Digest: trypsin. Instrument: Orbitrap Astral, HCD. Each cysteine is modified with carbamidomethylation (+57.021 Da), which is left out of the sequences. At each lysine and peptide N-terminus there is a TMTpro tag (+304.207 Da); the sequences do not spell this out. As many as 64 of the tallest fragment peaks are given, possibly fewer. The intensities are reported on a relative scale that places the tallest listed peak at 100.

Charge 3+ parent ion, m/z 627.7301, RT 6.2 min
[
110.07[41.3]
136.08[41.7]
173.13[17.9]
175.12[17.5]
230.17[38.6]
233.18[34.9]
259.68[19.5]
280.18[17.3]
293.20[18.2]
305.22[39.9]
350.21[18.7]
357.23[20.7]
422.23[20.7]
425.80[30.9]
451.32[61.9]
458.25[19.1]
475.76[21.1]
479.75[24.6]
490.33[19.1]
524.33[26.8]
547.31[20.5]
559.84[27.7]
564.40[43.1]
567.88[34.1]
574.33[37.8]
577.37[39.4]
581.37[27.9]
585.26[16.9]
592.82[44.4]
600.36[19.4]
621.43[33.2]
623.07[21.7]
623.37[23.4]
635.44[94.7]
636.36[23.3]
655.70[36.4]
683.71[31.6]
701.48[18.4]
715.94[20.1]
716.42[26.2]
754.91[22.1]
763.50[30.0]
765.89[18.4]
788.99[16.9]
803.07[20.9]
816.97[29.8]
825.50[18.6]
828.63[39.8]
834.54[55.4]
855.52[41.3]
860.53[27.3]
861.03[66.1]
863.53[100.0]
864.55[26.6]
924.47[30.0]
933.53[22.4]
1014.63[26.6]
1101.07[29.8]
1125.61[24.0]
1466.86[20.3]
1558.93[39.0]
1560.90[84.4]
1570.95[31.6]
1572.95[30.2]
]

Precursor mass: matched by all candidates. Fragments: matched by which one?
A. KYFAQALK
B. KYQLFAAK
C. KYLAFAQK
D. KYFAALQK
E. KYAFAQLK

KYFAQALK, choice A.

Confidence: 99%
Peak labels:
  136.08 Imm-Y
  305.22 cleaved tag
  451.32 y1
  524.33 b3^2
  559.84 b4^2
  564.40 y2
  635.44 y3
  715.94 b7^2
  763.50 y4
  834.54 y5